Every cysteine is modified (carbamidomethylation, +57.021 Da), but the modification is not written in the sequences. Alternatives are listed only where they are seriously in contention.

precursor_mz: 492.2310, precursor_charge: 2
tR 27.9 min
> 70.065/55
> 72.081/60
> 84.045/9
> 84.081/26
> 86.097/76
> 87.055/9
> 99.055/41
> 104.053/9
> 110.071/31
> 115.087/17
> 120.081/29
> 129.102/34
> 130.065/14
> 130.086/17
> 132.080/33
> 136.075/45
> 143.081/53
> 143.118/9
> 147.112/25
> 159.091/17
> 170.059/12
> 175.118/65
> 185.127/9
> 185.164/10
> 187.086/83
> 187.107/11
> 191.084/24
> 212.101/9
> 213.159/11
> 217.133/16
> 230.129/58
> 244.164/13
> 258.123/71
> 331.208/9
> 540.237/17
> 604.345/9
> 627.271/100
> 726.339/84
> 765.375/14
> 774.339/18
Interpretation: AWVSSYDR (98%)
Elemental formula: C44H62N12O14; Theoretical neutral mass: 982.4508 Da; Backbone bonds with an ion: 4 of 7; Precursor neutral mass: 982.447 Da; Peptide ends: one end was not made by the enzyme
Fragment annotation: 175.12 -> y1; 540.24 -> y4; 627.27 -> y5; 726.34 -> y6; 258.12 -> b2; 230.13 -> a2; 187.11 -> int. VS; 72.08 -> immonium V; 136.08 -> immonium Y; 159.09 -> immonium W

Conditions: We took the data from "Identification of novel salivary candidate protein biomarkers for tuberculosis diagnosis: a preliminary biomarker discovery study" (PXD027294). organism=Homo sapiens. Recorded for this sample: material: saliva. The proteins were cleaved with trypsin. Data were collected with HCD fragmentation on Q Exactive.